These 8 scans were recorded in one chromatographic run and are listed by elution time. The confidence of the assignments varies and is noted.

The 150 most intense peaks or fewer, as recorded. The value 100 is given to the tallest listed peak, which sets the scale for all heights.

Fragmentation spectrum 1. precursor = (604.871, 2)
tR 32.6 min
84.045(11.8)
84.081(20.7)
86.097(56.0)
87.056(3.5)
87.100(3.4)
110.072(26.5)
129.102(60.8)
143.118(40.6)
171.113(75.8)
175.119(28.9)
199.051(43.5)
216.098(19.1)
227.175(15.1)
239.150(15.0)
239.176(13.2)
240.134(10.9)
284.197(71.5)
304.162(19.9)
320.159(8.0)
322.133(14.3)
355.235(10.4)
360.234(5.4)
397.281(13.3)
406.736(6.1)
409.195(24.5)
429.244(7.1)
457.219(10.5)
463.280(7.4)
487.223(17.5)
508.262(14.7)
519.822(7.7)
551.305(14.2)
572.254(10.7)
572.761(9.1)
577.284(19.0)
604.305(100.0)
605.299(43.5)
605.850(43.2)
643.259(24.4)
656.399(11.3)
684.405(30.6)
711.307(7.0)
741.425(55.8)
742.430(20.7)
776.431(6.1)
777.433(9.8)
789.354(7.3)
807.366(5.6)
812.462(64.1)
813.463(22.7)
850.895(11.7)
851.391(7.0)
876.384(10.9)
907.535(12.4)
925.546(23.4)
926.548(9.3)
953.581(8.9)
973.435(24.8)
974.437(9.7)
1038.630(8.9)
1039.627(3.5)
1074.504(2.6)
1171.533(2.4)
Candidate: LGLIQILADPR, 75%
Assigned peaks:
* 84.045 = imm. Q-17
* 86.097 = imm. L/I
* 87.100 = imm. L/I isotope
* 143.118 = a2
* 171.113 = b2
* 175.119 = y1
* 227.175 = int LI
* 284.197 = b3
* 355.235 = int LIQ
* 397.281 = b4
* 406.736 = y7(2+)
* 463.280 = y8(2+)
* 519.822 = y9(2+)
* 684.405 = y6
* 812.462 = y7
* 813.463 = y7 isotope
* 907.535 = y8-18
* 925.546 = y8
* 926.548 = y8 isotope
* 1038.630 = y9
* 1039.627 = y9 isotope

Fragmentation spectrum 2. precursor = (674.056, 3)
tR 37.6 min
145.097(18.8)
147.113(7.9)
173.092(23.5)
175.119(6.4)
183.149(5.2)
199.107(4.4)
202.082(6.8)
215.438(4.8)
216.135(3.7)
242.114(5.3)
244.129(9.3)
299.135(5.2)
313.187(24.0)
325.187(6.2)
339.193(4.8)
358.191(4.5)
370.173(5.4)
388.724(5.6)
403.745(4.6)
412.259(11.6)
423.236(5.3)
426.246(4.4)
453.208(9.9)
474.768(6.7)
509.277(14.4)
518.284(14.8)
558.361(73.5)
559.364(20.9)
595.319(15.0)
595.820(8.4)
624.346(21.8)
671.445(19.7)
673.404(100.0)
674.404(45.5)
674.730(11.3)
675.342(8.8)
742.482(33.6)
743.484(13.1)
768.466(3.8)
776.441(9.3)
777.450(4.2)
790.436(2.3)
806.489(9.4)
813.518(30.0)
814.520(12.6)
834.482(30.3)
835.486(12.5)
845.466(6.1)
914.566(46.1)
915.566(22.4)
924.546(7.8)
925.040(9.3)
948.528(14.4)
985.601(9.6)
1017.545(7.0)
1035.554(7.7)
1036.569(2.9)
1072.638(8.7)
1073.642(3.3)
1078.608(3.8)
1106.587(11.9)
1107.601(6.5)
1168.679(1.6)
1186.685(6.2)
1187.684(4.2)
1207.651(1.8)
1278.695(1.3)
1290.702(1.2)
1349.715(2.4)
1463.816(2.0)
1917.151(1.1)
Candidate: no confident match

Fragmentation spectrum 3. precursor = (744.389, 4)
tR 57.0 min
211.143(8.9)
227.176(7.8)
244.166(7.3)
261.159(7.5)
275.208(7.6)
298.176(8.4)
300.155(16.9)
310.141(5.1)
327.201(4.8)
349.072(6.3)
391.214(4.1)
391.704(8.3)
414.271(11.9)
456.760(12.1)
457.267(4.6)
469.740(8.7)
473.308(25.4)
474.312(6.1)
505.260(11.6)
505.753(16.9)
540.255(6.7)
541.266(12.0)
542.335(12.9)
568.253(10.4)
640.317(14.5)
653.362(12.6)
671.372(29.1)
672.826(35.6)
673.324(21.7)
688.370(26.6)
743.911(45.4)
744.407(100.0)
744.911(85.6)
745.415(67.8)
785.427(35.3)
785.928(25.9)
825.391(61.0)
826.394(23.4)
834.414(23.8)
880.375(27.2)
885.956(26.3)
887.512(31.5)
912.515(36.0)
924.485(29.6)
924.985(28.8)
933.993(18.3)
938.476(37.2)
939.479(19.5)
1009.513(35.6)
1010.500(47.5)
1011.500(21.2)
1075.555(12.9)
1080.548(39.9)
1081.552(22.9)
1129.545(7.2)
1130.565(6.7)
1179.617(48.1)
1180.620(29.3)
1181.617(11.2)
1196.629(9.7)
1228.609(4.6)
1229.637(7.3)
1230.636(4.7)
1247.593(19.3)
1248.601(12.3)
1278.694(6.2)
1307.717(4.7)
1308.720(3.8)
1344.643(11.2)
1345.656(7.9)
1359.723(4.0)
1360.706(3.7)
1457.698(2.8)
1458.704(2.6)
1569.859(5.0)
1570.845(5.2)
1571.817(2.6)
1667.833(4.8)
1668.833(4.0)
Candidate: AVEMHSAVIAAVKPLSSSSVLQES[+79.9663]PTKK, 99%
Assigned peaks:
* 211.143 = int PL
* 275.208 = y2
* 298.176 = int PLS
* 300.155 = b3
* 327.201 = int PTK
* 456.760 = y8-98(2+)
* 469.740 = b9(2+)
* 473.308 = y4
* 474.312 = y4 isotope
* 505.260 = b10(2+)
* 505.753 = y8(2+)
* 540.255 = a5
* 542.335 = y5-98
* 568.253 = b5
* 671.372 = y6-98
* 785.427 = y15-98(2+)
* 785.928 = y15-98(2+) isotope
* 825.391 = b8
* 826.394 = b8 isotope
* 834.414 = y15(2+)
* 880.375 = y7-17
* 912.515 = y8-98
* 924.485 = b19-18(2+)
* 924.985 = b19-18(2+) isotope
* 938.476 = b9
* 939.479 = b9 isotope
* 1009.513 = b10
* 1010.500 = y8
* 1011.500 = y8 isotope
* 1080.548 = b11
* 1081.552 = b11 isotope
* 1179.617 = b12
* 1180.620 = b12 isotope
* 1181.617 = b12 2nd isotope
* 1307.717 = b13
* 1308.720 = b13 isotope
* 1359.723 = y13-98
* 1457.698 = y13
* 1458.704 = y13 isotope
* 1569.859 = y15-98
* 1667.833 = y15
* 1668.833 = y15 isotope

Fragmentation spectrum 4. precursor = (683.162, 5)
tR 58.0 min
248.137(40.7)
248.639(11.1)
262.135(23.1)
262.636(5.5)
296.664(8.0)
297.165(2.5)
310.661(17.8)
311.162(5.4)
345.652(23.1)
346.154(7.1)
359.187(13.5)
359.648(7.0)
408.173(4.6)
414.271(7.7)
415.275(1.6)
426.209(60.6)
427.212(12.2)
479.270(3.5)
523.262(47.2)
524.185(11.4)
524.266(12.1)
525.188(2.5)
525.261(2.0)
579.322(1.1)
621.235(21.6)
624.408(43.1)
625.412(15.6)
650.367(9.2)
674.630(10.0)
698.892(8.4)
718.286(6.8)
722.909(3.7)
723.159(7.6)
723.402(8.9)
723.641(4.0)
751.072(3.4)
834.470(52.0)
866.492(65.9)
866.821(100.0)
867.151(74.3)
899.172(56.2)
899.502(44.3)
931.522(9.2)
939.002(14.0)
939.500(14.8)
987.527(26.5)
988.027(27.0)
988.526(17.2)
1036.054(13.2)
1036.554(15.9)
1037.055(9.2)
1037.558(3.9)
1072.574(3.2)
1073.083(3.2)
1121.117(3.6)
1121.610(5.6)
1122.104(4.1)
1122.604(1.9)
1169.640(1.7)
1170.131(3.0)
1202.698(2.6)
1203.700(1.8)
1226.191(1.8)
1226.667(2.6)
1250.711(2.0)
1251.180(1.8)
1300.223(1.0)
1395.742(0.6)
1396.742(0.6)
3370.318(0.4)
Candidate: REGT[+79.9663]PPPPPPPRDLTETYKPRPLDPLGPLK, 55%
Assigned peaks:
* 262.135 = b5-98(2+)
* 262.636 = b5-98(2+) isotope
* 310.661 = b6-98(2+)
* 311.162 = b6-98(2+) isotope
* 359.187 = b7-98(2+)
* 359.648 = b6(2+)
* 408.173 = b7(2+)
* 414.271 = y4
* 415.275 = y4 isotope
* 426.209 = b4-98
* 427.212 = b4-98 isotope
* 523.262 = b5-98
* 524.185 = b4
* 524.266 = b5-98 isotope
* 525.188 = b4 isotope
* 579.322 = int PPRDL
* 621.235 = b5
* 624.408 = y6
* 625.412 = y6 isotope
* 718.286 = b6
* 866.492 = y23(3+)
* 866.821 = y23(3+) isotope
* 867.151 = y23(3+) 2nd isotope
* 1202.698 = y11
* 1203.700 = y11 isotope
* 1250.711 = y22(2+)

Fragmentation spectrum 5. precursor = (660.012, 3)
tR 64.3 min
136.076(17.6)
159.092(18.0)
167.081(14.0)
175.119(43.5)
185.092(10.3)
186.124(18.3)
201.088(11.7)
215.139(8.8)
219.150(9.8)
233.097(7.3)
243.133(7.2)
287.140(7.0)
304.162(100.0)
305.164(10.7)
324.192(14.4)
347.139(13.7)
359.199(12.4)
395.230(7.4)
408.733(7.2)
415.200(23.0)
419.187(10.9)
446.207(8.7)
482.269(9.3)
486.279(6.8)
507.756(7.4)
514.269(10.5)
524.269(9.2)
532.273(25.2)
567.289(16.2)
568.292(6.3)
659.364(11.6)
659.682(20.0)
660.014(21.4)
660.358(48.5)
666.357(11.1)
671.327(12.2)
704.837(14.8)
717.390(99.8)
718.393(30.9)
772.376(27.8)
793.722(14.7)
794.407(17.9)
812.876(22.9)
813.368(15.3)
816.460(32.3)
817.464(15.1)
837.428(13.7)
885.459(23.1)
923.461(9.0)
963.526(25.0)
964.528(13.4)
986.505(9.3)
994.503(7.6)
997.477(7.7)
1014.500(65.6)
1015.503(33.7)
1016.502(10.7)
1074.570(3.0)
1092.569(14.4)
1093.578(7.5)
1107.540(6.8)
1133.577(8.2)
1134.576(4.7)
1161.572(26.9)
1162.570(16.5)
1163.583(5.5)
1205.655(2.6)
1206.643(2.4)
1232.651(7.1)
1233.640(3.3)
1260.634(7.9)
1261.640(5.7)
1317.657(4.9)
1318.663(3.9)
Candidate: NDRVWTLEFVGKLDER picked at isotope +1, 99%
Assigned peaks:
* 159.092 = imm. W
* 175.119 = y1
* 186.124 = int GK
* 215.139 = int TL
* 243.133 = int LE
* 304.162 = y2
* 305.164 = y2 isotope
* 359.199 = y6(2+)
* 408.733 = y7(2+)
* 419.187 = y3
* 482.269 = y8(2+)
* 507.756 = b8(2+)
* 532.273 = y4
* 659.682 = prec(3+)
* 660.014 = prec(3+) isotope
* 671.327 = b5
* 717.390 = y6
* 718.393 = y6 isotope
* 772.376 = b6
* 816.460 = y7
* 817.464 = y7 isotope
* 885.459 = b7
* 963.526 = y8
* 964.528 = y8 isotope
* 986.505 = a8
* 997.477 = b8-17
* 1014.500 = b8
* 1015.503 = b8 isotope
* 1016.502 = b8 2nd isotope
* 1092.569 = y9
* 1093.578 = y9 isotope
* 1133.577 = a9
* 1134.576 = a9 isotope
* 1161.572 = b9
* 1162.570 = b9 isotope
* 1163.583 = b9 2nd isotope
* 1205.655 = y10
* 1232.651 = a10
* 1260.634 = b10
* 1261.640 = b10 isotope
* 1317.657 = b11
* 1318.663 = b11 isotope

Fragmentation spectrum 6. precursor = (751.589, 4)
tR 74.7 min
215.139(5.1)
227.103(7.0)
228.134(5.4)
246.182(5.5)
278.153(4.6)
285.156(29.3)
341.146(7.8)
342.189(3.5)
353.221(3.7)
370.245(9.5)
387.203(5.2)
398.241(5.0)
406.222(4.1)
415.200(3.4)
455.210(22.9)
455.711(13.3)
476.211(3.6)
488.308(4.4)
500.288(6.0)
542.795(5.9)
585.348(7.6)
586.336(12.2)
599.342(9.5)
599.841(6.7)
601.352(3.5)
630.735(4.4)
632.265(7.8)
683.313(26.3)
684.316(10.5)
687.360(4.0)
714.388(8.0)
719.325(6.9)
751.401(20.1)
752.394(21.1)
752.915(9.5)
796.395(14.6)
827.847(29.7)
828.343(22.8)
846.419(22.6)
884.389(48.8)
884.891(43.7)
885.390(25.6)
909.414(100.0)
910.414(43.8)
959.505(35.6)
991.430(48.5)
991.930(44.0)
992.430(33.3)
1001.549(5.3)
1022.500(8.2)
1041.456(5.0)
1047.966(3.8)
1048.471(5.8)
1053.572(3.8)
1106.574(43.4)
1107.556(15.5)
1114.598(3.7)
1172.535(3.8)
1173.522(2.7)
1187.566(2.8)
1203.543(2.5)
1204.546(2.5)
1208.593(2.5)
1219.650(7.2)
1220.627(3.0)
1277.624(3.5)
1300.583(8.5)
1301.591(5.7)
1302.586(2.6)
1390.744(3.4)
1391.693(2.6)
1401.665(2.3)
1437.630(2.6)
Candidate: no reliable match

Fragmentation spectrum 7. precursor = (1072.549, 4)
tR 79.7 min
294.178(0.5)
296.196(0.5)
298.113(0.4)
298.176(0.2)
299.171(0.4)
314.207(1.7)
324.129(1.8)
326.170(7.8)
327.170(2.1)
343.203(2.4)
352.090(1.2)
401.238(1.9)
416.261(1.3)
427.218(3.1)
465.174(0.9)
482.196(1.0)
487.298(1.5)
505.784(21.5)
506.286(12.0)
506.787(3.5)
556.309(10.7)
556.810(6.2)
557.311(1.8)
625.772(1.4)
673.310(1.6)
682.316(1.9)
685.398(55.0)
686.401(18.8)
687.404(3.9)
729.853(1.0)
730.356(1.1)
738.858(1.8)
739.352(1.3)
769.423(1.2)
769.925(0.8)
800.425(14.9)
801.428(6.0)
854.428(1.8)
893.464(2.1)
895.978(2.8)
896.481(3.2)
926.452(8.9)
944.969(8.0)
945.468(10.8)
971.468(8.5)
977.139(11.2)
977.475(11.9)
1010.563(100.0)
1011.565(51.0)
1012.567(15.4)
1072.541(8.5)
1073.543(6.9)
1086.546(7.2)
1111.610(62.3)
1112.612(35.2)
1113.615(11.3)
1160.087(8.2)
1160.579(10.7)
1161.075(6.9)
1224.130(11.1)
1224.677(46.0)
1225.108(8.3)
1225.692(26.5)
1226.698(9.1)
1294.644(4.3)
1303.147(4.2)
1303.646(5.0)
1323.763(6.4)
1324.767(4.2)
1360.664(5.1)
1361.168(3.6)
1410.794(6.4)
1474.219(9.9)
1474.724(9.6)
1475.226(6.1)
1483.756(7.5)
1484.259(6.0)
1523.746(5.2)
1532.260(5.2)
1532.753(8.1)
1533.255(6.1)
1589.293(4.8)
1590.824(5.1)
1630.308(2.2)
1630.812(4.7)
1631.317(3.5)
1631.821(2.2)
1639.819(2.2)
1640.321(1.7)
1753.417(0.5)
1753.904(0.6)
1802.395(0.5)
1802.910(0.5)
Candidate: SPS[+79.9663]PSVRTQETILQQRPSVFQGTNGTSVITPLDPTAQLR, 45% or S[+79.9663]PSPSVRTQETILQQRPSVFQGTNGTSVITPLDPTAQLR, 40%
Assigned peaks under the best match:
* 296.196 = int VIT-18
* 314.207 = int VIT
* 326.170 = int PLD
* 343.203 = y6(2+)
* 352.090 = b3
* 401.238 = int TSVI
* 416.261 = y3
* 427.218 = int TPLD
* 487.298 = y4
* 505.784 = y9(2+)
* 506.286 = y9(2+) isotope
* 506.787 = y9(2+) 2nd isotope
* 556.309 = y10(2+)
* 556.810 = y10(2+) isotope
* 557.311 = y10(2+) 2nd isotope
* 625.772 = b11(2+)
* 673.310 = b12-18(2+)
* 682.316 = b12(2+)
* 685.398 = y6
* 686.401 = y6 isotope
* 687.404 = y6 2nd isotope
* 729.853 = b13-18(2+)
* 730.356 = b13-18(2+) isotope
* 738.858 = b13(2+)
* 739.352 = b13(2+) isotope
* 800.425 = y7
* 801.428 = y7 isotope
* 895.978 = b16-98(2+)
* 896.481 = b16-98(2+) isotope
* 944.969 = b16(2+)
* 945.468 = b16(2+) isotope
* 1010.563 = y9
* 1011.565 = y9 isotope
* 1012.567 = y9 2nd isotope
* 1086.546 = b19(2+)
* 1111.610 = y10
* 1112.612 = y10 isotope
* 1113.615 = y10 2nd isotope
* 1160.087 = b20(2+)
* 1160.579 = b20(2+) isotope
* 1161.075 = b20(2+) 2nd isotope
* 1303.147 = b23(2+)
* 1303.646 = b23(2+) isotope
* 1323.763 = y12
* 1324.767 = y12 isotope
* 1410.794 = y13
* 1523.746 = b28-17(2+)
* 1532.260 = b28(2+)
* 1532.753 = b28(2+) isotope
* 1533.255 = b28(2+) 2nd isotope
* 1630.308 = b30-18(2+)
* 1630.812 = b30-18(2+) isotope
* 1631.317 = b30-18(2+) 2nd isotope
* 1631.821 = b30-18(2+) 3rd isotope

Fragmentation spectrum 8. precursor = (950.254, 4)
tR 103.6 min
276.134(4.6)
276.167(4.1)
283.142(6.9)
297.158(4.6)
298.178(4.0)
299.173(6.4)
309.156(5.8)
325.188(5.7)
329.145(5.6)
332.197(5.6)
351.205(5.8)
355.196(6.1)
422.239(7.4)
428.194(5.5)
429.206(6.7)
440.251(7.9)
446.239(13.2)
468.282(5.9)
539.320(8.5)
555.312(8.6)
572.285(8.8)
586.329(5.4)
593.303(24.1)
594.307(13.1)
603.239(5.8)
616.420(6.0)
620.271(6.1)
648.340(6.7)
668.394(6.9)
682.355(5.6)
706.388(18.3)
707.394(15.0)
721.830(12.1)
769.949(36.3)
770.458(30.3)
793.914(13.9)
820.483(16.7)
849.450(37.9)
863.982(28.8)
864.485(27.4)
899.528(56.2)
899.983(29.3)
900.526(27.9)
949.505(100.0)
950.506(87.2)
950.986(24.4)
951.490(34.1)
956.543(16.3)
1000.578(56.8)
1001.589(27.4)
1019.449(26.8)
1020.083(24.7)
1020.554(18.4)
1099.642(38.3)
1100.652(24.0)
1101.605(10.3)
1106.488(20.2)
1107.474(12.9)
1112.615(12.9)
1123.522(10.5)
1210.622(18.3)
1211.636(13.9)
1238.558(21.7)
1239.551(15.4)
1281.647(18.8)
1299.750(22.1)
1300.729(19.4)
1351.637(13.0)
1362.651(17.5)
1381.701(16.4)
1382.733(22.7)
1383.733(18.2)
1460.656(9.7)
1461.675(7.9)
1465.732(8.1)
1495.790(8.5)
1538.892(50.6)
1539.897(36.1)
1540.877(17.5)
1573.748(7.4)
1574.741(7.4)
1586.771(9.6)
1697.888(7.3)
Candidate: ASFANEDGQVSPGSLLLAGAIAGMPAASLVTPADVIKTR picked at isotope +2, 90%
Assigned peaks:
* 276.167 = y2
* 298.178 = int VTP
* 329.145 = int SPGS
* 355.196 = int PGSL
* 440.251 = int PAASL
* 468.282 = int PGSLL
* 539.320 = int PAASLV
* 603.239 = b6-17
* 616.420 = y5
* 620.271 = b6
* 769.949 = y15(2+)
* 863.982 = y17(2+)
* 864.485 = y17(2+) isotope
* 899.528 = y8
* 900.526 = y8 isotope
* 1000.578 = y9
* 1001.589 = y9 isotope
* 1019.449 = b10
* 1020.083 = y21(2+)
* 1099.642 = y10
* 1100.652 = y10 isotope
* 1106.488 = b11
* 1299.750 = y12
* 1460.656 = b15
* 1538.892 = y15
* 1539.897 = y15 isotope
* 1573.748 = b16
* 1574.741 = b16 isotope

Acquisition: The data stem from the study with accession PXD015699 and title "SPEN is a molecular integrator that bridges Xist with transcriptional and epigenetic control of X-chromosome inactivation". Species: Mus musculus. Nuclear extracts from 50 million cells, sonication and Benzonase digestion, overnight GFP-trap magnetic agarose immunoprecipitation, five washes. Experimental condition: material: nuclear extract; extract: GFP-trap immunoprecipitate. Proteolysis: trypsin. Data were collected with HCD fragmentation on Q Exactive HF-X.